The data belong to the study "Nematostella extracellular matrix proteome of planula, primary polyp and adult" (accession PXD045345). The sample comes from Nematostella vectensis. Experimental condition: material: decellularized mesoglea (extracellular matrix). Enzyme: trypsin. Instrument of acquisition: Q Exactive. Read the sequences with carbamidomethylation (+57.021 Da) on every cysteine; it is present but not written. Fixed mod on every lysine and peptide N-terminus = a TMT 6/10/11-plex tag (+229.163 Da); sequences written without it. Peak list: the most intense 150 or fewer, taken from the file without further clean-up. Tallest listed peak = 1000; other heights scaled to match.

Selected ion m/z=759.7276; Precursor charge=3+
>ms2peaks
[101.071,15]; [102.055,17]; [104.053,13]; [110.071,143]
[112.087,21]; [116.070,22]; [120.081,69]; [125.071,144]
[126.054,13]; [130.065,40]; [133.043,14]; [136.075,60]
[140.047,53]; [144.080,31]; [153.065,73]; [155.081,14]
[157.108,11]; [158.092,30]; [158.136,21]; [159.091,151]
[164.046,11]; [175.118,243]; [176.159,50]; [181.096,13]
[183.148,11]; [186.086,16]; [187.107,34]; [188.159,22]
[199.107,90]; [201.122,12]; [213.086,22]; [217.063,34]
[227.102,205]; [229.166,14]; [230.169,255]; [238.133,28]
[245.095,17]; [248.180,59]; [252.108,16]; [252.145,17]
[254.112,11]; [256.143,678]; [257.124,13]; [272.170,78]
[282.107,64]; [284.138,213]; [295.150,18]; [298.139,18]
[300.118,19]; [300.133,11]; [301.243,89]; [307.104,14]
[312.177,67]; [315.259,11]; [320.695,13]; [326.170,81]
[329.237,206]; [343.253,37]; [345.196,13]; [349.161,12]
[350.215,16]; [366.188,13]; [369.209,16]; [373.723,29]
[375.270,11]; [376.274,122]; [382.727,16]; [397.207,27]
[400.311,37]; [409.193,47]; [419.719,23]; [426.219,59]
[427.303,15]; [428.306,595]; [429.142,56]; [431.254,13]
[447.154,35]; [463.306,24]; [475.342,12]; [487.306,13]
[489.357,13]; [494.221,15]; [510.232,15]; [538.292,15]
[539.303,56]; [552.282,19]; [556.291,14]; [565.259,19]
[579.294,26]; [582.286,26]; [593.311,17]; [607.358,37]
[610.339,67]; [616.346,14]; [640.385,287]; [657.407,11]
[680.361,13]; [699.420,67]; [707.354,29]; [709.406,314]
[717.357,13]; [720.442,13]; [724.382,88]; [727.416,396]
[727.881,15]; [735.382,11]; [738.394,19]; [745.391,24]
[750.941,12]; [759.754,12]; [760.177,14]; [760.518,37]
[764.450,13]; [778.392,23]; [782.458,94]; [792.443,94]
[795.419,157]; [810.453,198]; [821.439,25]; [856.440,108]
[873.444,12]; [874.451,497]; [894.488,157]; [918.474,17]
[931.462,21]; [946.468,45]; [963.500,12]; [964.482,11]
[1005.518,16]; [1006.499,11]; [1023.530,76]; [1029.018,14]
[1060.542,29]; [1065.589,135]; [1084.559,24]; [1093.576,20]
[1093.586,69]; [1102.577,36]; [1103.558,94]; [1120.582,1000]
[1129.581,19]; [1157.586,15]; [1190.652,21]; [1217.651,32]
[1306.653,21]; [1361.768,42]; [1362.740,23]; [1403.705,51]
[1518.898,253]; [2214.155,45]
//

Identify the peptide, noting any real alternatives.
VVPDSM[Oxidation]PWPEVANAINHR
Conf.: 99%

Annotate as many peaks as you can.
102.055 = imm(E) | 104.053 = imm(M) | 110.071 = imm(H) | 112.087 = imm(R-NH3) | 157.108 = y1-H2O | 158.092 = y1-NH3 | 159.091 = imm(W) | 175.118 = y1 | 186.086 = internal-AN | 199.107 = internal-PE-CO | 213.086 = internal-PD | 227.102 = internal-PE | 230.169 = whole tag | 245.095 = internal-M[Oxidation]P | 252.108 = internal-NH | 256.143 = internal-PW-CO | 257.124 = internal-ANA | 282.107 = internal-PDS-H2O | 284.138 = internal-PW | 295.150 = y2-NH3 | 300.118 = internal-PDS | 301.243 = a1 | 312.177 = y2 | 326.170 = internal-PEV | 329.237 = b1 | 397.207 = internal-PEVA | 400.311 = a2 | 409.193 = y3-NH3 | 426.219 = y3 | 428.306 = b2 | 447.154 = internal-PDSM[Oxidation] | 510.232 = internal-PWPE | 539.303 = y4 | 552.282 = y10-NH3(2+) | 582.286 = internal-PEVANA | 593.311 = y5-NH3 | 610.339 = y5 | 640.385 = b4 | 699.420 = a5 | 707.354 = y6-NH3 | 709.406 = b5-H2O | 724.382 = y6 | 727.416 = b5 | 738.394 = prec-CH4SO(3+) | 778.392 = y7-NH3 | 795.419 = y7 | 810.453 = b6-CH4SO | 856.440 = b6-H2O | 874.451 = b6 | 894.488 = y8 | 1005.518 = y9-H2O | 1006.499 = y9-NH3 | 1023.530 = y9 | 1093.586 = b8-CH4SO | 1102.577 = y10-H2O | 1103.558 = y10-NH3 | 1120.582 = y10 | 1129.581 = a8 | 1157.586 = b8 | 1306.653 = y11 | 1403.705 = y12

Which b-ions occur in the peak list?
b1, b2, b4, b5, b6 and b8.